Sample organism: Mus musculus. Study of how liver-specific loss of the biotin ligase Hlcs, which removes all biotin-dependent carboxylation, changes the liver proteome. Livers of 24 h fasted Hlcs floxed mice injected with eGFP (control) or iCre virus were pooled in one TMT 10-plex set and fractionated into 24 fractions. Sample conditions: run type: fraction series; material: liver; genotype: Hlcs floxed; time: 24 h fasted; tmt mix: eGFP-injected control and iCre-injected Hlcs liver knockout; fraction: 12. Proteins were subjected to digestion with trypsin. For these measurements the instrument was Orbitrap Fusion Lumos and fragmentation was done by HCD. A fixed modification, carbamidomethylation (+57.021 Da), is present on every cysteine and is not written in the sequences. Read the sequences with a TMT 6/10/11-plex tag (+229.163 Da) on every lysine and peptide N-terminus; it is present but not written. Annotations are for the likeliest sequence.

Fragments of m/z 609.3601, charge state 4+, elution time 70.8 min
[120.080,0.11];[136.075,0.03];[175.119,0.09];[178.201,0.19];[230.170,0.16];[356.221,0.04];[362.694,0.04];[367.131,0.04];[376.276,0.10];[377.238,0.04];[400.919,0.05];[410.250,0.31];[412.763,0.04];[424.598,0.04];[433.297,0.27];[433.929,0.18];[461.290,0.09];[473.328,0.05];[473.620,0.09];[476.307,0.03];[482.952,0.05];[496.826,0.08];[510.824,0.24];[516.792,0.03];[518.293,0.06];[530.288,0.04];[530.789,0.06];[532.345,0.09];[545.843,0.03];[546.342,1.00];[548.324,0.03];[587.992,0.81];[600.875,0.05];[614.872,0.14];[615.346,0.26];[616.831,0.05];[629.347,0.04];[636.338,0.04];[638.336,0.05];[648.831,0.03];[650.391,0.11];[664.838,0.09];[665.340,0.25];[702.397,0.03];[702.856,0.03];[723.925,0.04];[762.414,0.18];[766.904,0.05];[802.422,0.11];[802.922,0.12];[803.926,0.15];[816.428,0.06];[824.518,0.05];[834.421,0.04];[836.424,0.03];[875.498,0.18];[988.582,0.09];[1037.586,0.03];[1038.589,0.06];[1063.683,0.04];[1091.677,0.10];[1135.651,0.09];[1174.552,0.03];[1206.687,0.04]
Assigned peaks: 175.12 y1, 518.29 y4, 615.35 y5, 762.41 y6, 875.50 y7, 988.58 y8, 1135.65 y9, 1206.69 y10, 356.22 b4²⁺, 824.52 b5, 412.76 b5²⁺, 461.29 b6²⁺, 510.82 b7²⁺, 1091.68 b8, 546.34 b8²⁺, 614.87 b9²⁺, 410.25 b9³⁺, 650.39 b10²⁺, 433.93 b10³⁺, 723.93 b11²⁺, 482.95 b11³⁺, 1063.68 a8, 120.08 imm F, 230.17 whole tag
Interpretation: RVPELPVAHAFLLFPTIER - 0.99
Modifications: only the fixed ones
Molecular formula: C113[13C]4H185N28[15N]O27
Theoretical neutral mass: 2433.4099 Da
Taxon: Mus musculus
Measured neutral mass: 2433.411 Da